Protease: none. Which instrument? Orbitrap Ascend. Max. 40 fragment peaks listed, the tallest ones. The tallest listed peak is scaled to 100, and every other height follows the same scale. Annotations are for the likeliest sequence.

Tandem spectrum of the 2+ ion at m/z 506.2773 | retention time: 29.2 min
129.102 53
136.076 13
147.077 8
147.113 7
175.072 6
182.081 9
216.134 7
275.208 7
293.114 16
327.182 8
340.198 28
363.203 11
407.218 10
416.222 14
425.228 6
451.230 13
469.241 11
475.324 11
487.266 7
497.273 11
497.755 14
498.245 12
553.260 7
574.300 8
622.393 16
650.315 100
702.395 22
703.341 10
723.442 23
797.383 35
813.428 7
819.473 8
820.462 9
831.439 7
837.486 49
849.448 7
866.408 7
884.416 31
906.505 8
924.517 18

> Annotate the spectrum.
{"147.113": "y1", "275.208": "y2", "475.324": "y4", "622.393": "y5", "723.442": "y6", "837.486": "y7", "924.517": "y8", "175.072": "b2", "129.102": "y1-H2O", "819.473": "y7-H2O", "820.462": "y7-NH3", "906.505": "y8-H2O", "147.077": "a2", "497.273": "parent-H2O(2+)"}

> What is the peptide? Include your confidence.
SSNTFSIKK (very strong)
Probable co-eluting peptide: KSFPGGKEY (2+, m/z 506.76): y1 182.081, b2 216.134, b3 363.203, y5 553.260, b6 574.300, y6 650.315, b7 702.395, y7 797.383, b8 831.439, y8 884.416